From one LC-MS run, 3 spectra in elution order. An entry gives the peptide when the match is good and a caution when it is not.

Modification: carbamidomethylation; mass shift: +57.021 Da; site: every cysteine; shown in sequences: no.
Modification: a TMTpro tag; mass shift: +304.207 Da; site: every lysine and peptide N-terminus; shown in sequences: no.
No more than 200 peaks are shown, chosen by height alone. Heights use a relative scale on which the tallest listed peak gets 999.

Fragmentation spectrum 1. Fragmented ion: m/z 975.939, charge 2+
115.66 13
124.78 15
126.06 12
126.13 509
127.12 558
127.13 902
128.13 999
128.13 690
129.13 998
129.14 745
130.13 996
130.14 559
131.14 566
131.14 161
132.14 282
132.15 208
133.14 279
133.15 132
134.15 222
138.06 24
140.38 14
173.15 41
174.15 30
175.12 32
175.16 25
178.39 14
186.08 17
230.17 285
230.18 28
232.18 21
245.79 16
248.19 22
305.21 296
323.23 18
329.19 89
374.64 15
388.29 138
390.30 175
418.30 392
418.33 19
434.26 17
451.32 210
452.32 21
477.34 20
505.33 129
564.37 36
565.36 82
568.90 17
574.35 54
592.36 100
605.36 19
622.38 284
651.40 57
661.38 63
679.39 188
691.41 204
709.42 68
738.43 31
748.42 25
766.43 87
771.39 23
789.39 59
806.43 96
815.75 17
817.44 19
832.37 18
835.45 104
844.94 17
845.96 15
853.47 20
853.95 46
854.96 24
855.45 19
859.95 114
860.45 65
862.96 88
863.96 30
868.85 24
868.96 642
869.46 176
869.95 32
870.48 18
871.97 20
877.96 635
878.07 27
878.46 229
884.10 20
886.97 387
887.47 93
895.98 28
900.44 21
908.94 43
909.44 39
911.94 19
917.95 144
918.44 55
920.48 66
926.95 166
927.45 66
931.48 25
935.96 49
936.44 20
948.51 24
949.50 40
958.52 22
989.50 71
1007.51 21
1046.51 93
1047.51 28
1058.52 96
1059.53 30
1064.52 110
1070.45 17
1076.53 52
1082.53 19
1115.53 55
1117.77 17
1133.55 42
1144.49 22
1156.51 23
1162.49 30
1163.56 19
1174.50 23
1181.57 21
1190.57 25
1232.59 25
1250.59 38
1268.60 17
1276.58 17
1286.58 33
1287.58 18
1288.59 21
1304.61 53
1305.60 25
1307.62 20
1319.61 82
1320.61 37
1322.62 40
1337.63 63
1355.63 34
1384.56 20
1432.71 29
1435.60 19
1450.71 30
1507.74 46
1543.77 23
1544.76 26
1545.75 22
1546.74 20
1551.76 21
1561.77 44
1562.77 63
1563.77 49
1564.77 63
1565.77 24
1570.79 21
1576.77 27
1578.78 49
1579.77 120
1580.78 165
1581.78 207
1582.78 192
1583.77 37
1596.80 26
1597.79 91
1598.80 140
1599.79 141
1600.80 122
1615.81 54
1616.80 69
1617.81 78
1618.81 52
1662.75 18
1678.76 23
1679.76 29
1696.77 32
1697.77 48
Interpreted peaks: 451.32 (y1 +K) | 565.36 (y2 +N) | 622.38 (y3 +G) | 789.39 (y4 +S(+79.97)) | 418.30 (b1 +L) | 505.33 (b2 +S) | 592.36 (b3 +S) | 679.39 (b4 +S) | 766.43 (b5 +S) | 1162.49 (b8 +S(+79.97)ND) | 605.36 (y3-NH3) | 691.41 (y4-H3PO4) | 806.43 (y5-H3PO4) | 920.48 (y6-H3PO4) | 1174.50 (y8-H3PO4) | 1435.60 (y11-H3PO4) | 574.35 (b3-H2O) | 661.38 (b4-H2O) | 748.42 (b5-H2O) | 835.45 (b6-H3PO4) | 949.50 (b7-H3PO4) | 1064.52 (b8-H3PO4) | 1144.49 (b8-H2O) | 390.30 (a1) | 477.34 (a2) | 564.37 (a3) | 651.40 (a4) | 738.43 (a5) | 926.95 (precursor-H3PO4 2+) | 305.21 (whole tag) | 126.13 (reporter) | 127.12 (reporter) | 127.13 (reporter) | 128.13 (reporter) | 128.13 (reporter) | 129.13 (reporter) | 129.14 (reporter) | 130.13 (reporter) | 130.14 (reporter) | 131.14 (reporter) | 131.14 (reporter) | 132.14 (reporter) | 132.15 (reporter) | 133.14 (reporter) | 133.15 (reporter) | 134.15 (reporter) | 452.32 (y1 isotope) | 927.45 (precursor-H3PO4 2+ isotope)
Peptide: LSSSSS(+79.97)NDS(+79.97)GNK
Conf.: low, 55%
Lower-ranked matches: LSSSS(+79.97)SNDS(+79.97)GNK (low, 40%)
The site of the modification is ambiguous.

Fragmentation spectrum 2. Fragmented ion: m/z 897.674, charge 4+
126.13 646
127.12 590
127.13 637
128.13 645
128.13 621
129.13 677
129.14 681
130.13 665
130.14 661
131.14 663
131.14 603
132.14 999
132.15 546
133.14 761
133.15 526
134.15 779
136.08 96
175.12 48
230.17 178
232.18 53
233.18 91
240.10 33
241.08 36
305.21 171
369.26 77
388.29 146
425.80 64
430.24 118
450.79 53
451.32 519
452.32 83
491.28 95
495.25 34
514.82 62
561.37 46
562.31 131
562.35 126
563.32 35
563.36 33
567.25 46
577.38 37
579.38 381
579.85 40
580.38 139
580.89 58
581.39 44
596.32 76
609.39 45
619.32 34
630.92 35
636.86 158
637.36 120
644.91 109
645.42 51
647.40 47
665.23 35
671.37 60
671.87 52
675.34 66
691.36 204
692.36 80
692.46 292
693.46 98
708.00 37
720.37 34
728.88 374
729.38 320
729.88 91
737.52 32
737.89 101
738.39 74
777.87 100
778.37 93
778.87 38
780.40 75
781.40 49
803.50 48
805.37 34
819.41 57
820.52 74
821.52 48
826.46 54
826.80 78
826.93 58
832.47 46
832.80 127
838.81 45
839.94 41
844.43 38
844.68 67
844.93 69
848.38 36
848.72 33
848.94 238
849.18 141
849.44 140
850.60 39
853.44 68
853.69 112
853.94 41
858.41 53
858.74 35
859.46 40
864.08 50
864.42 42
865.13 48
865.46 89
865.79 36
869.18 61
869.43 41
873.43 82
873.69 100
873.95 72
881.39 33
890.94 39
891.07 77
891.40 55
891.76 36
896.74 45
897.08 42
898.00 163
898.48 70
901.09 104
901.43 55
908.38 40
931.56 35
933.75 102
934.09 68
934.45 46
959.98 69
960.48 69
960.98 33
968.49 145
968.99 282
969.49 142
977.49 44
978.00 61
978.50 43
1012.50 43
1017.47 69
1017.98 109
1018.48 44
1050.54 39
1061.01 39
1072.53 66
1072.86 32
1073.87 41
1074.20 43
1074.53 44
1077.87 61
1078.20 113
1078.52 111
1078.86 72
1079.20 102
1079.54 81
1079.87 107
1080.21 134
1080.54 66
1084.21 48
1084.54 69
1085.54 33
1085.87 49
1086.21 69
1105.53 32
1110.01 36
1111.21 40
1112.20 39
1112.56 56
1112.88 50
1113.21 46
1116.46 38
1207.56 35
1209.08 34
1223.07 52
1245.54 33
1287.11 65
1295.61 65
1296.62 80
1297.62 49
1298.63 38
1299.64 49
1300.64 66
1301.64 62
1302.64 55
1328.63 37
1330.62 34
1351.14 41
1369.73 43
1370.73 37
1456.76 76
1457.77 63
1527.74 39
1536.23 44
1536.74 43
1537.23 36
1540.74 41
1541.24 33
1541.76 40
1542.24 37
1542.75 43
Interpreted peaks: 451.32 (y1 +K) | 579.38 (y2 +Q) | 692.46 (y3 +L) | 820.52 (y4 +Q) | 1369.73 (y8) | 1017.47 (y13 2+) | 737.52 (b1 +K) | 369.26 (b1 2+) | 450.79 (b2 2+ +Y) | 514.82 (b3 2+ +Q) | 636.86 (b5 2+ +ED) | 777.87 (b7 2+ +S(+79.97)D) | 561.37 (y2-H2O) | 562.35 (y2-NH3) | 803.50 (y4-NH3) | 931.56 (y5-NH3) | 968.49 (y13-H3PO4 2+) | 671.37 (b6-H3PO4 2+) | 1456.76 (b7-H3PO4) | 728.88 (b7-H3PO4 2+) | 665.23 (internal PERS(+79.97)D) | 136.08 (immonium Y) | 305.21 (whole tag) | 126.13 (reporter) | 127.12 (reporter) | 127.13 (reporter) | 128.13 (reporter) | 128.13 (reporter) | 129.13 (reporter) | 129.14 (reporter) | 130.13 (reporter) | 130.14 (reporter) | 131.14 (reporter) | 131.14 (reporter) | 132.14 (reporter) | 132.15 (reporter) | 133.14 (reporter) | 133.15 (reporter) | 134.15 (reporter) | 452.32 (y1 isotope) | 563.36 (y2-NH3 isotope) | 580.38 (y2 isotope) | 581.39 (y2 2nd isotope) | 637.36 (b5 2+ isotope) | 671.87 (b6-H3PO4 2+ isotope) | 693.46 (y3 isotope) | 729.38 (b7-H3PO4 2+ isotope) | 729.88 (b7-H3PO4 2+ 2nd isotope) | 778.37 (b7 2+ isotope) | 778.87 (b7 2+ 2nd isotope) | 821.52 (y4 isotope) | 968.99 (y13-H3PO4 2+ isotope) | 969.49 (y13-H3PO4 2+ 2nd isotope) | 1017.98 (y13 2+ isotope) | 1018.48 (y13 2+ 2nd isotope) | 1370.73 (y8 isotope) | 1457.77 (b7-H3PO4 isotope)
Peptide: KYQEDS(+79.97)DPERS(+79.97)DYEEQQLQK
Conf.: high, 99%
PTMs: phosphorylation on S6 and phosphorylation on S11
Elemental formula: C129[13C]21H236N32[15N]6O58P2

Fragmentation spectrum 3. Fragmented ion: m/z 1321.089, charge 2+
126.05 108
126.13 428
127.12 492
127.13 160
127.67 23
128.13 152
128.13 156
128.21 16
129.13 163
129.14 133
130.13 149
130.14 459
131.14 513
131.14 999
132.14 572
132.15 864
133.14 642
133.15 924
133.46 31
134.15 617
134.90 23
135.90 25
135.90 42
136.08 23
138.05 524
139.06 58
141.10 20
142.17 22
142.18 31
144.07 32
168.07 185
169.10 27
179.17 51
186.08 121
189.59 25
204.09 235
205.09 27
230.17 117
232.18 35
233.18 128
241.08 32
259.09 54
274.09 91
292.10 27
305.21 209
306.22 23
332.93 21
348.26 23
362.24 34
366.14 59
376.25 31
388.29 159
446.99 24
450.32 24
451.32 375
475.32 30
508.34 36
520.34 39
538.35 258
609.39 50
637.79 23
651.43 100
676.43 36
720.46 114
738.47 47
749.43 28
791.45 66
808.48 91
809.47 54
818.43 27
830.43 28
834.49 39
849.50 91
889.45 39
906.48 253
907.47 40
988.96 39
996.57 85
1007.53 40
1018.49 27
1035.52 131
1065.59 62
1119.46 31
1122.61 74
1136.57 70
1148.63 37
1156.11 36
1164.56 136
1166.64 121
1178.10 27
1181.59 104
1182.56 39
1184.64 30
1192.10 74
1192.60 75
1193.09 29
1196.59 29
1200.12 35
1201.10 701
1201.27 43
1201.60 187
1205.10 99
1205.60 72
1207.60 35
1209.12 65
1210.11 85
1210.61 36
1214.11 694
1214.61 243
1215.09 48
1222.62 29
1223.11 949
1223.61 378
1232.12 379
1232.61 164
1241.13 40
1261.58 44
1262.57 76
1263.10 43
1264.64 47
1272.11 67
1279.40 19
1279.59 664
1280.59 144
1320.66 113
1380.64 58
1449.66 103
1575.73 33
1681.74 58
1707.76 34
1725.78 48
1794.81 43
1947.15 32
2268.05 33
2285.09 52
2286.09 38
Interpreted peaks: 451.32 (y1 +K) | 538.35 (y2 +S) | 651.43 (y3 +L) | 818.43 (y4 +S(+79.97)) | 362.24 (b1 +G) | 475.32 (b2 +L) | 791.45 (b4 +CR) | 906.48 (b5 +D) | 1035.52 (b6 +E) | 1164.56 (b7 +E) | 1279.59 (b8 +D) | 1380.64 (b9 +T) | 520.34 (y2-H2O) | 720.46 (y4-H3PO4) | 849.50 (y5-H3PO4) | 996.57 (y6-H3PO4) | 889.45 (b5-NH3) | 1018.49 (b6-NH3) | 1261.58 (b8-H2O) | 1262.57 (b8-NH3) | 1449.66 (b10-H3PO4) | 1725.78 (b12-H3PO4) | 1136.57 (a7) | 1272.11 (precursor-H3PO4 2+) | 305.21 (whole tag) | 126.13 (reporter) | 127.12 (reporter) | 127.13 (reporter) | 128.13 (reporter) | 128.13 (reporter) | 129.13 (reporter) | 129.14 (reporter) | 130.13 (reporter) | 130.14 (reporter) | 131.14 (reporter) | 131.14 (reporter) | 132.14 (reporter) | 132.15 (reporter) | 133.14 (reporter) | 133.15 (reporter) | 134.15 (reporter) | 306.22 (whole tag isotope) | 1280.59 (b8 isotope)
Peptide: GLCRDEEDTS(+79.97)FES(+79.97)LSK
Conf.: fairly high, 95%
Lower-ranked matches: GLCRDEEDT(+79.97)SFES(+79.97)LSK (very low, 5%)
The site of the modification is ambiguous.
PTMs: phosphorylation on S10 and phosphorylation on S13
Elemental formula: C92[13C]14H173N23[15N]4O44P2S

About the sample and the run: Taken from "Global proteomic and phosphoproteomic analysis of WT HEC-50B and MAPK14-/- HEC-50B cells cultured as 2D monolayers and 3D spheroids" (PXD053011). organism=Homo sapiens. Experimental condition: strain: HEC-50B; material: cells; time: 12 days culture; extract: phosphopeptides (Fe-NTA enrichment); mixed conditions: wild type and MAPK14 knockout, 2D monolayer and 3D spheroid; fraction: 1. enzyme=trypsin. Acquisition details: instrument Orbitrap Exploris 480, fragmentation HCD.